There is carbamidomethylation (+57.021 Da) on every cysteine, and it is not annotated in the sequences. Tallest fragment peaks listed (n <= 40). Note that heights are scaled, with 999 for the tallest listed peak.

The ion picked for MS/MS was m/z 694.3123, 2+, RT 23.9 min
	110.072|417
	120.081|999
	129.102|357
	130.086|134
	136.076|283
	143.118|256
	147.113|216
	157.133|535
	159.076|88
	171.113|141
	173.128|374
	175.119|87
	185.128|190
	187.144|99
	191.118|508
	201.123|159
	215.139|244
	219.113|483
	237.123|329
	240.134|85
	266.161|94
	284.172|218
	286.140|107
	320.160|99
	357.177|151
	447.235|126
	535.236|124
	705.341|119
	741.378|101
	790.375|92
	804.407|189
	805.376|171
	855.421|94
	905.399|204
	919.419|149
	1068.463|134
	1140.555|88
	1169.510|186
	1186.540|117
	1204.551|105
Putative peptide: FATYDDLDYHK
How sure: very high
PTMs: none
Molecular formula: C64H86N14O21
Monoisotopic mass: 1386.6092 Da
Mass error: +0.6 ppm
Share of listed intensity explained: 53%
Bond coverage: 7 of 10
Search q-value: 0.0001
From protein: CobW/HypB/UreG nucleotide-binding domain-containing protein (COPRO5265_1089, B5Y9F3)
Location: 171-181
Residues whose order the peaks leave open: F1-A2, D6-D8
Marked peaks: 110.07 (imm H), 120.08 (imm F), 129.10 (y(1)-H2O), 130.09 (y(1)-NH3), 136.08 (imm Y), 147.11 (y(1)), 191.12 (a(2)), 219.11 (b(2)), 266.16 (y(2)-H2O), 284.17 (y(2)), 320.16 (b(3)), 447.24 (y(3)), 790.38 (y(6)), 905.40 (y(7)), 1068.46 (y(8)), 1169.51 (y(9))

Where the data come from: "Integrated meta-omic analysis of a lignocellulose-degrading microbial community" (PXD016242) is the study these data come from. The digestion used trypsin. How were the spectra acquired? On Q Exactive, using HCD.